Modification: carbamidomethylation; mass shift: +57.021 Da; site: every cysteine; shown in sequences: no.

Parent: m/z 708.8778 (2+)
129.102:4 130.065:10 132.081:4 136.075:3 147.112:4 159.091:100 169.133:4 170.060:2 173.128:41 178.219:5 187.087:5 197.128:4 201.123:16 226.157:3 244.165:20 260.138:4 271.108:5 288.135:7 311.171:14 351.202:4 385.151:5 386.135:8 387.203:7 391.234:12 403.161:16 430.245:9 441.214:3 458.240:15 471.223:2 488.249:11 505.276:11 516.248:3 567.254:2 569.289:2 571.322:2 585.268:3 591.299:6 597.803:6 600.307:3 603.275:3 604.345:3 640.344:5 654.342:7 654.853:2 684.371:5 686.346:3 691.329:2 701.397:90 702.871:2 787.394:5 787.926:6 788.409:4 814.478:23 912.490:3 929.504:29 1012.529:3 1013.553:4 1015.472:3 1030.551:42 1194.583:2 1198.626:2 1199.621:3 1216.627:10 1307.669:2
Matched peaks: y1-18 129.10, y1 147.11, immonium W 159.09, internal PV-28 169.13, a2 173.13, internal PV 197.13, b2 201.12, y2 244.17, internal WT-28 260.14, internal WT 288.14, internal PVN 311.17, y6^2+ 351.20, internal WTD-18 385.15, b3 387.20, y3 391.23, internal WTD 403.16, internal PVNF 458.24, b4 488.25, y4 505.28, internal LWTD 516.25, b5-18 585.27, y10-17^2+ 600.31, b5 603.28, y5 604.35, y6-17 684.37, y6 701.40, y7 814.48, b8 912.49, y8 929.50, y9 1030.55, y10-18 1198.63, y10-18 isotope 1199.62, y10 1216.63
What it could be:
1. SLWTDIPVNFPK 0.99
Mods: none | Calculated monoisotopic mass: 1415.7449 Da | Error: -2.7 ppm | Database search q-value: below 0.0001 | From protein: Galactocerebrosidase (GALC, P54803) | Location: 649-660 | Order taken from the database: S1-L2

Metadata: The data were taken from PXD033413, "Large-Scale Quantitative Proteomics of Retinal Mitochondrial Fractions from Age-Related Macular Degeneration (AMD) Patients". The sample was sourced from Homo sapiens. Conditions of this sample: material: retinal pigment epithelium, organelle-enriched fraction; clinical group: early AMD (Minnesota Grading System stage 2). Protein digestion was performed with trypsin. The mass spectrometer used for acquisition was Orbitrap Fusion Lumos.